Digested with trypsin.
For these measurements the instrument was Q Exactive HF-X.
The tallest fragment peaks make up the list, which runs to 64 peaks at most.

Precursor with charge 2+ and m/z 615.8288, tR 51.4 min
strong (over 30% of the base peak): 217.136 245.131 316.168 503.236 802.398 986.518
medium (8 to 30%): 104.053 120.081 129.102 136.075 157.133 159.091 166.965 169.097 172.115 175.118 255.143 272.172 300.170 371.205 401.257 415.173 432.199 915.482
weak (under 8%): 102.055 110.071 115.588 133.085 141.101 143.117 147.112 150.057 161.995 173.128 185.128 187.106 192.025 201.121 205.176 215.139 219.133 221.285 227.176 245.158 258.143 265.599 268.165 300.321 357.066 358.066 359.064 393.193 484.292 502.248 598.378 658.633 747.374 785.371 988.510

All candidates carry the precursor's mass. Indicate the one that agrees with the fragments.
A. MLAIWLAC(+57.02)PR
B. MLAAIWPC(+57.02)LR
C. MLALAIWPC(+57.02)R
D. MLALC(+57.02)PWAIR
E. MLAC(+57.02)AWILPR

A, i.e. MLAIWLAC(+57.02)PR. b and y ions matched: 9 for A, 5 for B, 7 for C, 6 for D and 6 for E.

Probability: 99%
Identified fragments:
mz,ion
104.05,immonium M
157.13,internal LA-CO
159.09,immonium W
175.12,y1
185.13,internal LA
217.14,a2
245.13,b2
255.14,y2-NH3
272.17,y2
300.17,internal IW
316.17,b3
371.21,internal AIW
393.19,y6-NH3^2+
415.17,y3-NH3
432.20,y3
484.29,internal LAIW
503.24,y4
785.37,y6-NH3
802.40,y6
915.48,y7
986.52,y8